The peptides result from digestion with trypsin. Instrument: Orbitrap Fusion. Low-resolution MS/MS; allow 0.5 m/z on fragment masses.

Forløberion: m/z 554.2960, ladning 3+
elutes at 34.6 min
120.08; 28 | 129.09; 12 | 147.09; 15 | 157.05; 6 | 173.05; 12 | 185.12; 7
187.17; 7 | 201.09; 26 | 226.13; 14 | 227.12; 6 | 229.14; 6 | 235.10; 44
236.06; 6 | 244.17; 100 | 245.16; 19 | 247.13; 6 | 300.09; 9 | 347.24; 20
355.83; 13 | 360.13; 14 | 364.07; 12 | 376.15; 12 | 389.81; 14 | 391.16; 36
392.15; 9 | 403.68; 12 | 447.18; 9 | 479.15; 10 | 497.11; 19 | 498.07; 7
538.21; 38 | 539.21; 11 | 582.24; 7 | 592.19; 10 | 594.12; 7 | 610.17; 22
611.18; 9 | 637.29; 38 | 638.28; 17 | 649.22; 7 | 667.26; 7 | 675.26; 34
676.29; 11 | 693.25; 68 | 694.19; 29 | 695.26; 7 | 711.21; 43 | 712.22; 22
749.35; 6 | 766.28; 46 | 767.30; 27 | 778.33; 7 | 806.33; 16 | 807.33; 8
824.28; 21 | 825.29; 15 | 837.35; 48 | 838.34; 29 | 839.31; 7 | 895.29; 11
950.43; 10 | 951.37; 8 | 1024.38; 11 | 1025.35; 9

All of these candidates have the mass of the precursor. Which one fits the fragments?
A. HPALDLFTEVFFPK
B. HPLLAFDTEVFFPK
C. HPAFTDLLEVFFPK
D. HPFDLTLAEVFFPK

The answer is D, HPFDLTLAEVFFPK. b and y ions with a match: 9 for A, 9 for B, 12 for C and 16 for D.

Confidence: almost certain
Peak assignments: 147.09 (y1), 244.17 (y2), 391.16 (y3), 538.21 (y4), 637.29 (y5), 766.28 (y6), 837.35 (y7), 950.43 (y8), 235.10 (b2), 497.11 (b4), 610.17 (b5), 711.21 (b6), 824.28 (b7), 895.29 (b8), 1024.38 (b9), 129.09 (y1-H2O), 226.13 (y2-H2O), 364.07 (b3-H2O), 479.15 (b4-H2O), 592.19 (b5-H2O), 693.25 (b6-H2O), 806.33 (b7-H2O), 403.68 (b7-H2O++), 582.24 (a5), 120.08 (imm F), 392.15 (y3 isotope), 498.07 (b4 isotope), 539.21 (y4 isotope), 611.18 (b5 isotope), 638.28 (y5 isotope), 694.19 (b6-H2O isotope), 712.22 (b6 isotope), 767.30 (y6 isotope), 807.33 (b7-H2O isotope), 838.34 (y7 isotope), 951.37 (y8 isotope), 1025.35 (b9 isotope)